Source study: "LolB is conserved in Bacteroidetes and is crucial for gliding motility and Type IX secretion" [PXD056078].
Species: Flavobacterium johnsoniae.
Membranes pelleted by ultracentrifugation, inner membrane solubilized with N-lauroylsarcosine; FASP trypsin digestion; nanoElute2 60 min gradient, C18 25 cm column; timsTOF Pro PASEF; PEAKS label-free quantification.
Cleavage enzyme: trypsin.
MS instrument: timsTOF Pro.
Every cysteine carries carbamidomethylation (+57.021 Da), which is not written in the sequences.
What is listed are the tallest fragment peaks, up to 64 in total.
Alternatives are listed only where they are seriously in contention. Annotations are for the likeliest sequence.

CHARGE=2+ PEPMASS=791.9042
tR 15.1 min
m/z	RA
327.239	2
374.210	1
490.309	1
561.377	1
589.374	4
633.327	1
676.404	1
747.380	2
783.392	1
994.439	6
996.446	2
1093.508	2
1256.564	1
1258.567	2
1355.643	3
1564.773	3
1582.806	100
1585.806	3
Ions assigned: 374.210 is y3; 633.327 is y6; 747.380 is y7; 994.439 is y9; 1093.508 is y10; 1256.564 is y11; 1355.643 is y12; 327.239 is b3; 490.309 is b4; 589.374 is b5; 676.404 is b6; 561.377 is a5; 783.392 is p-NH3++; 1582.806 is p
Top hit: KVVYVSCNSATQAR (99%)
Calculated mass: 1581.7933 Da
Share of listed intensity explained: 93%
Bond coverage: 8 of 13
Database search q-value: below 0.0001
Observed mass: 1581.794 Da
Order not shown by the fragments: K1-V2, S9-T11, Q12-R14